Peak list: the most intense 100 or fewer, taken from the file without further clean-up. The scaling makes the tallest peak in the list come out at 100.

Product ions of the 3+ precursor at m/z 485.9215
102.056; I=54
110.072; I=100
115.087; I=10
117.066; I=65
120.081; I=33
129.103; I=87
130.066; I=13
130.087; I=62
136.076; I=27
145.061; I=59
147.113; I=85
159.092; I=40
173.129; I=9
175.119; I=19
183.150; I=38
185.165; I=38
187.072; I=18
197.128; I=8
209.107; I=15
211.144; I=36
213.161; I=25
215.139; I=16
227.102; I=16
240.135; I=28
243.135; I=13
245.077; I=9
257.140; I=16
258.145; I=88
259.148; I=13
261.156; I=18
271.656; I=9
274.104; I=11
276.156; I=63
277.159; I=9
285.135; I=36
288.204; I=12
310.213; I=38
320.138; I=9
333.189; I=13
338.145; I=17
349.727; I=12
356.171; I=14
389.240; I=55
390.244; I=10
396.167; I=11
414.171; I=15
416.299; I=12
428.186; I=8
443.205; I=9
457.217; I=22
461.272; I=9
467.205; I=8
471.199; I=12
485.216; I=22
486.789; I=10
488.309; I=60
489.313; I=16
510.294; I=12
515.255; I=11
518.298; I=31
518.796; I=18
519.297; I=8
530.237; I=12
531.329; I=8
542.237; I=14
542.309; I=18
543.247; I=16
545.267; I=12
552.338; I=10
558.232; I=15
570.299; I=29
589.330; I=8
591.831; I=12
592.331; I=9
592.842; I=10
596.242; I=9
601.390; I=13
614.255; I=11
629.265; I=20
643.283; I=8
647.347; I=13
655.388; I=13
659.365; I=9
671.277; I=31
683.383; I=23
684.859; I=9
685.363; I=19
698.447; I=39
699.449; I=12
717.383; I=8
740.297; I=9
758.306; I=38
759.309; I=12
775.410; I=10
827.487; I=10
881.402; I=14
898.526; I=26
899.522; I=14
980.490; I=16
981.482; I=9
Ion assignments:
147.113	y(1)
276.156	y(2)
389.240	y(3)
488.309	y(4)
601.390	y(5)
698.447	y(6)
349.727	y(6)^2+
827.487	y(7)
898.526	y(8)
518.298	y(9)^2+
591.831	y(10)^2+
684.859	y(12)^2+
145.061	b(2)
274.104	b(3)
558.232	b(5)
629.265	b(6)
758.306	b(7)
428.186	b(8)^2+
129.103	y(1)-H2O
130.087	y(1)-NH3
258.145	y(2)-H2O
130.066	y(2)-NH3^2+
647.347	y(11)-H2O^2+
740.297	b(7)-H2O
117.066	a(2)
530.237	a(5)
183.150	int. PI-CO
185.165	int. IV-CO
187.072	int. GE
211.144	int. PI
213.161	int. IV
215.139	int. IE-CO
227.102	int. EP
243.135	int. IE
257.140	int. FH-CO
285.135	int. FH
310.213	int. PIV
320.138	int. HAE-H2O
338.145	int. HAE
356.171	int. FHA
471.199	int. GEFH
485.216	int. EFHA
552.338	int. PIVIE
102.056	imm(E)
110.072	imm(H)
120.081	imm(F)
259.148	y(2)-H2O 13C
277.159	y(2) 13C
390.244	y(3) 13C
489.313	y(4) 13C
518.796	y(9)^2+ 13C
519.297	y(9)^2+ 13C2
592.331	y(10)^2+ 13C
699.449	y(6) 13C
759.309	b(7) 13C
Suggested sequence: SGEFHAEPIVIEK (prob. 99%)
Modified residues: none; Mass error: +1.5 ppm; Bond coverage: 12 of 12

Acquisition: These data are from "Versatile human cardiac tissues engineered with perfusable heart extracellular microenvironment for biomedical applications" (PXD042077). Organism(s): Sus scrofa domesticus. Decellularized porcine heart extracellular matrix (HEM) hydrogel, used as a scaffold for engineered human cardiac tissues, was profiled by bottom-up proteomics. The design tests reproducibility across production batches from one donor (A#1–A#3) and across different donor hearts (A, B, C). Recorded for this sample: material: decellularized heart extracellular matrix hydrogel. Protease used: trypsin. Acquired on Q Exactive HF with HCD.